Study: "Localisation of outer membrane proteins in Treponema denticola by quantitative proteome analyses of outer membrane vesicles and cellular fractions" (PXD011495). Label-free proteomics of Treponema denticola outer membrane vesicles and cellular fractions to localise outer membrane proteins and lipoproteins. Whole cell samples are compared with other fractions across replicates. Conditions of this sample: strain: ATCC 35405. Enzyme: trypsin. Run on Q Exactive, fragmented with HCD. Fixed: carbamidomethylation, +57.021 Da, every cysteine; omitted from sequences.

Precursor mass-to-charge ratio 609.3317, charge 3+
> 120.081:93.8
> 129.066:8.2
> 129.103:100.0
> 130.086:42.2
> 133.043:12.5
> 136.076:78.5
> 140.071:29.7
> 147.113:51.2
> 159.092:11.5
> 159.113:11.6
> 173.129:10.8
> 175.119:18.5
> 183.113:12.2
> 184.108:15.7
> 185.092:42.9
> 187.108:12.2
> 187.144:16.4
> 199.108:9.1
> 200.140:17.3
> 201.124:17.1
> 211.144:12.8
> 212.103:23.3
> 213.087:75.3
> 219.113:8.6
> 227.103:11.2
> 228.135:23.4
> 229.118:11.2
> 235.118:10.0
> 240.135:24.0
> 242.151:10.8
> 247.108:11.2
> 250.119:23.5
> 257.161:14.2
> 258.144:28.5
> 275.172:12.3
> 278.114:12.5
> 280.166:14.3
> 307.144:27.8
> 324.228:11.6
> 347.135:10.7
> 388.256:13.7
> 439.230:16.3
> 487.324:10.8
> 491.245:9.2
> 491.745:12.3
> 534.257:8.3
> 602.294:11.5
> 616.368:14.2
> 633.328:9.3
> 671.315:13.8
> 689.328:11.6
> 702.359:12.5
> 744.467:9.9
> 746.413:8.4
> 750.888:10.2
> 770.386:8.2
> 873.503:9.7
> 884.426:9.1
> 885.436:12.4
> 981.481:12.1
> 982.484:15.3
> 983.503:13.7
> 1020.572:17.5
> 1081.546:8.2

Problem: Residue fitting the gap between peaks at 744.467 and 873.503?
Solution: Peak-to-peak difference 129.036; matches glutamate (E), residue mass 129.043.

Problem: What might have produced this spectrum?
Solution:
* QTINYSVFEKEVLQK (99%)

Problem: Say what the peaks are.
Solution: 120.081 imm(F); 129.103 y1-H2O; 130.086 y1-NH3; 136.076 imm(Y); 147.113 y1; 159.113 SV-CO internal; 187.108 SV internal; 200.140 IN-CO internal; 201.124 EV-CO internal; 212.103 b2-H2O; 213.087 b2-NH3; 228.135 IN internal; 229.118 EV internal; 242.151 LQ internal; 250.119 NY-CO internal; 257.161 y2-H2O; 258.144 y2-NH3; 275.172 y2; 278.114 NY internal; 388.256 y3; 439.230 b4-H2O; 487.324 y4; 534.257 FEKE internal; 602.294 b5-H2O; 616.368 y5; 689.328 b6-H2O; 744.467 y6; 873.503 y7; 1020.572 y8